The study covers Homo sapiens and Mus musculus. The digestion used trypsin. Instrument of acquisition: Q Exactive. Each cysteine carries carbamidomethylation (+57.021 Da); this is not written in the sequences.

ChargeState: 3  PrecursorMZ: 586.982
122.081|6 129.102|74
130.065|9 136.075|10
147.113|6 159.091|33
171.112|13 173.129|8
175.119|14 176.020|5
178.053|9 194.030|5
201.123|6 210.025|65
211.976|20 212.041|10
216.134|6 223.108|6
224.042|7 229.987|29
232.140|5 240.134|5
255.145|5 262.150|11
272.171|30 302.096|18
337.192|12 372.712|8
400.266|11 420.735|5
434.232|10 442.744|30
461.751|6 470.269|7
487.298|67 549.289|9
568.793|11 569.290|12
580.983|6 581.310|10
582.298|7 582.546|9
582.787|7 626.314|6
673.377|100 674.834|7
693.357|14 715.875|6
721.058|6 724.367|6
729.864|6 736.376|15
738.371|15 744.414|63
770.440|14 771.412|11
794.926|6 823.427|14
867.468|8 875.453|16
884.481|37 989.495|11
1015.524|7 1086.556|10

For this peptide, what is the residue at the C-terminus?
That is arginine (R).

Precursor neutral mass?
1757.924 Da [(m/z − 1.00728) × 3].

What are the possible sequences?
#1 LGLKETQNMAWSKPR (high)

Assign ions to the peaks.
y5	673.377
y4	487.298
y6	744.414
b8	884.481
imm. W	159.091
y2	272.171
b8++	442.744
y7	875.453
y12++	738.371
b7	770.440
y14++	823.427
y1	175.119
b2	171.112
y5++	337.192
y8	989.495
y3	400.266
b8-NH3++	434.232
p-NH3+++	581.310
b10	1086.556
y14+++	549.289
y6++	372.712
b9	1015.524
y4-NH3	470.269
internal SK	216.134
y12-NH3++	729.864
p-H2O+++	580.983
y2-NH3	255.145